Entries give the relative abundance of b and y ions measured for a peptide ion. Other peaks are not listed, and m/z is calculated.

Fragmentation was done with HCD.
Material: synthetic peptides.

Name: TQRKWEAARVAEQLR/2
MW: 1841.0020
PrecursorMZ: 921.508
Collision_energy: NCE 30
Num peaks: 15
175.119 60 y1
230.114 13 b2
386.215 47 b3
416.262 100 y3
514.310 18 b4
616.341 16 y5
713.881 24 b12^2
715.410 23 y6
806.955 26 y13^2
829.432 89 b6
834.452 77 b14^2
1013.585 67 y9
1297.712 21 b11
1426.755 31 b12
1456.802 21 y12

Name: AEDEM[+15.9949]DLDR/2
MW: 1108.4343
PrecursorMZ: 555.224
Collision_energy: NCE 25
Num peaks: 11
175.119 5 y1
201.087 41 b2
290.146 6 y2
316.114 17 b3
403.230 4 y3
445.157 5 b4
455.185 15 y7^2
518.257 14 y4
665.292 22 y5
794.335 19 y6
909.362 100 y7

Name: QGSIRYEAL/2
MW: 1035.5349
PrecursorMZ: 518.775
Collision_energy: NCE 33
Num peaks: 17
132.102 100 y1
186.087 11 b2
203.139 48 y2
271.656 1 b5^2
273.119 4 b3
332.182 1 y3
353.188 1 b6^2
417.709 4 b7^2
453.227 48 b8^2
542.305 5 b5
651.346 26 y5
705.368 2 b6
764.430 13 y6
834.410 17 b7
851.462 37 y7
905.448 10 b8
908.484 38 y8

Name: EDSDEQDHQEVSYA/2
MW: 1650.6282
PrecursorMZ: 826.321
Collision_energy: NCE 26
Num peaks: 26
245.077 14 b2
253.118 100 y2
332.109 6 b3
340.150 42 y3
439.219 7 y4
447.136 5 b4
542.694 4 b9^2
568.261 1 y5
576.178 5 b5
607.216 29 b10^2
656.750 20 b11^2
700.266 35 b12^2
704.237 3 b6
781.797 13 b13^2
819.264 2 b7
833.379 4 y7
948.406 6 y8
956.323 7 b8
1076.464 6 y9
1084.381 18 b9
1205.507 5 y10
1213.424 53 b10
1312.492 99 b11
1320.534 5 y11
1399.524 55 b12
1407.566 7 y12

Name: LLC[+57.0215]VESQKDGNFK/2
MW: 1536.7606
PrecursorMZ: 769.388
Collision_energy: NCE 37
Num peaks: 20
147.113 32 y1
227.175 66 b2
294.181 46 y2
387.206 95 b3
408.224 14 y3
462.233 7 y8^2
465.246 90 y4
486.274 4 b4
526.754 4 y9^2
576.288 8 y10^2
580.273 67 y5
656.304 33 y11^2
708.367 62 y6
712.846 9 y12^2
836.426 18 y7
923.458 93 y8
1052.501 100 y9
1151.569 62 y10
1244.594 5 b11
1311.600 40 y11

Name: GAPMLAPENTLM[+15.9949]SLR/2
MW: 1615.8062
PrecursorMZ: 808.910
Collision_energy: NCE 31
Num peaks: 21
129.066 1 b2
175.119 3 y1
226.119 12 b3
288.203 1 y2
357.159 11 b4
375.235 2 y3
470.243 17 b5
522.270 1 y4
538.774 13 y9^2
541.280 15 b6
574.292 4 y10^2
635.354 2 y5
638.333 1 b7
736.402 2 y6
744.881 8 y13^2
850.445 4 y7
979.488 3 y8
1076.541 100 y9
1147.578 36 y10
1260.662 13 y11
1391.702 3 y12

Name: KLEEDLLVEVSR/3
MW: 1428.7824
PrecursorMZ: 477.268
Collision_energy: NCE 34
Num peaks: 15
175.119 17 y1
242.186 3 b2
262.151 16 y2
295.169 3 y5^2
361.219 48 y3
371.229 4 b3
490.262 100 y4
500.271 6 b4
589.330 93 y5
615.298 35 b5
702.414 12 y6
728.383 52 b6
841.467 26 b7
940.535 3 b8
1069.578 1 b9

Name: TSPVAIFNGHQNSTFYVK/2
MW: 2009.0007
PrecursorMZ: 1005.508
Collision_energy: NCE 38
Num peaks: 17
147.113 100 y1
189.087 15 b2
246.181 79 y2
286.140 17 b3
385.208 39 b4
409.245 62 y3
456.245 77 b5
556.313 21 y4
569.329 10 b6
657.361 17 y5
744.393 21 y6
858.436 49 y7
986.494 40 y8
1123.553 20 y9
1180.575 19 y10
1294.617 14 y11
1441.686 15 y12

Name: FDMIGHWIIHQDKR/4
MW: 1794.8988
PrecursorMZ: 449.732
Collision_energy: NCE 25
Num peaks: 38
175.119 6 y1
263.103 22 b2
273.653 1 y4^2
303.214 31 y2
342.183 7 y5^2
351.157 1 b6^2
365.873 1 y8^3
394.143 2 b3
398.725 4 y6^2
411.560 8 y9^3
417.543 1 b10^3
418.241 3 y3
430.567 22 y10^3
444.197 1 b7^2
455.267 6 y7^2
468.262 31 y11^3
498.571 1 b12^3
507.227 1 b4
511.942 69 y12^3
541.270 1 b13^3
546.299 11 y4
548.307 20 y8^2
550.284 100 y13^3
564.249 1 b5
616.836 5 y9^2
625.811 1 b10^2
645.347 48 y10^2
683.358 7 y5
701.308 1 b6
701.889 20 y11^2
767.409 1 y12^2
796.442 4 y6
824.922 1 y13^2
887.387 1 b7
909.526 2 y7
1000.471 1 b8
1095.606 2 y8
1113.555 1 b9

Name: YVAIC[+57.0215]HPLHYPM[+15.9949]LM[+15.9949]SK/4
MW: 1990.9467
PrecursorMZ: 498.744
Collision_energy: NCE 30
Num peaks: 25
147.113 18 y1
234.145 10 y2
263.139 37 b2
334.176 4 b3
369.680 45 y6^2
381.180 4 y3
451.212 16 y7^2
462.562 3 y11^3
494.264 10 y4
515.905 29 y12^3
519.741 20 y8^2
546.276 10 b9^2
553.600 17 y13^3
576.283 4 y9^2
577.279 100 y14^3
624.809 56 y10^2
641.300 4 y5
693.339 29 y11^2
738.352 81 y6
773.354 62 y12^2
829.896 16 y13^2
865.415 10 y14^2
901.416 17 y7
1038.475 7 y8
1248.612 10 y10

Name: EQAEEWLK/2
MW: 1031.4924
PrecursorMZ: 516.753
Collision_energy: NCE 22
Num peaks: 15
147.113 54 y1
258.108 22 b2
260.197 28 y2
329.146 3 b3
352.684 1 y5^2
388.203 14 y6^2
446.276 44 y3
452.232 6 y7^2
458.188 1 b4
575.319 75 y4
587.231 1 b5
704.361 48 y5
773.310 1 b6
775.398 100 y6
903.457 1 y7

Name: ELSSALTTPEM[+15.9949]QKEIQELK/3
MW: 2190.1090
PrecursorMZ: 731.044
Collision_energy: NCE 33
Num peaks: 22
147.113 15 y1
243.134 22 b2
260.197 22 y2
330.166 2 b3
389.239 5 y3
488.235 2 b5
517.298 8 y4
581.810 6 y9^2
630.382 7 y5
646.332 8 y10^2
694.858 100 y11^2
745.382 28 y12^2
759.425 9 y6
795.906 35 y13^2
852.448 21 y14^2
887.520 6 y7
887.966 12 y15^2
931.482 6 y16^2
974.998 16 y17^2
1015.578 3 y8
1388.709 23 y11
1489.757 2 y12

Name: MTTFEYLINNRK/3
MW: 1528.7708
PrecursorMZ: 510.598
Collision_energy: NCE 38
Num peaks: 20
147.113 2 y1
233.095 15 b2
266.154 2 y4^2
303.214 5 y2
322.696 6 y5^2
334.143 1 b3
379.238 8 y6^2
417.257 14 y3
460.769 17 y7^2
525.291 12 y8^2
531.300 92 y4
598.825 13 y9^2
610.254 1 b5
644.384 100 y5
649.349 7 y10^2
699.872 3 y11^2
757.468 65 y6
920.531 63 y7
1049.574 40 y8
1196.642 13 y9

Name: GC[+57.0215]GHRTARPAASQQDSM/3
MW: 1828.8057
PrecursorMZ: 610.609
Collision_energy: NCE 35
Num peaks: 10
150.058 35 y1
237.090 27 y2
448.717 7 b8^2
532.762 8 b10^2
568.281 15 b11^2
611.797 31 b12^2
675.826 50 b13^2
739.855 24 b14^2
797.369 100 b15^2
840.885 6 b16^2